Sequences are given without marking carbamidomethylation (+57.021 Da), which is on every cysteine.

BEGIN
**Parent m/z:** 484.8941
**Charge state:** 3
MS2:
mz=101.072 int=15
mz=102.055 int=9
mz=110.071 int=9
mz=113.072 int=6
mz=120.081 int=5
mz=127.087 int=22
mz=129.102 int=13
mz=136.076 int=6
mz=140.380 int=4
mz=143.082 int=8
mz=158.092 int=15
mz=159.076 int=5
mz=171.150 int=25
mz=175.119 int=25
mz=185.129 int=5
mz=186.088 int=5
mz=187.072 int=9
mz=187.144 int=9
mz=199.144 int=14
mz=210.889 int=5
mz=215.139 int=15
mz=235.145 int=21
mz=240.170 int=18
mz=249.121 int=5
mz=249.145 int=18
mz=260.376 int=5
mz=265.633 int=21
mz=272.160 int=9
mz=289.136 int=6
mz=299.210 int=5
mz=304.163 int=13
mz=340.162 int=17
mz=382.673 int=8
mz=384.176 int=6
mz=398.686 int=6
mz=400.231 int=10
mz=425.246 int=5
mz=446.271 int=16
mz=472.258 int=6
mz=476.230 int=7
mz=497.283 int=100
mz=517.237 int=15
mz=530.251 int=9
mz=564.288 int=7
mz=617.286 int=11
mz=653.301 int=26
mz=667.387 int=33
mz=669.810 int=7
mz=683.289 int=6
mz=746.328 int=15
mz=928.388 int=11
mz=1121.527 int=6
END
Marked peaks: {"y1 +R": 175.119, "y2 +E": 304.163, "y4 +PE": 530.251, "y4(2+)": 265.633, "y5 +S": 617.286, "y6 +E": 746.328, "y12(2+)": 669.810, "b2 +NA": 186.088, "a2": 158.092, "imm. E": 102.055, "imm. H": 110.071}
Call: NAVDHGIESPEER, very strong, 99%
PTMs: none
Formula: C59H93N19O24
Share of listed intensity explained: 21%
Residues the ladder does not order: V3-I7, P10-E11

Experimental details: Organism(s): Pseudomonas aeruginosa BWHPSA046. Sample conditions: strain: PAO1; material: total cell lysate; extract: streptavidin enrichment of desthiobiotin-clicked proteins. The digestion used trypsin. Instrument of acquisition: Q Exactive Plus. These are deconvoluted peaks, so an ion of higher charge, the precursor included, can appear at its 1+ m/z.